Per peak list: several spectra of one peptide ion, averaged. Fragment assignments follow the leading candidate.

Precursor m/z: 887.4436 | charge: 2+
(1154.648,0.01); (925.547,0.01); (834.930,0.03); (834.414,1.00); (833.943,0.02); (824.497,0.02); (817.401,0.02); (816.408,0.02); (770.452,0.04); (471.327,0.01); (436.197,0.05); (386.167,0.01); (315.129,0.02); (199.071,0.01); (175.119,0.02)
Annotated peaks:
y4	471.327
y7 +PQQ	824.497
y8 +T	925.547
y10 +TQ	1154.648
Proposed sequence: M(ox)SANAETQTPQQPVKK 90%
Modifications: oxidation on M1
Calculated mass: 1772.8727 Da
Intensity explained: 5%
Bond coverage: 4 of 15
Protein: Multidrug export protein EmrA (emrA, P27303)
Order not shown by the fragments: M1-E6, T7-Q8, P10-Q12, P13-K16

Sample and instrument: Derived from Escherichia coli. The technique used to fragment the peptides was HCD.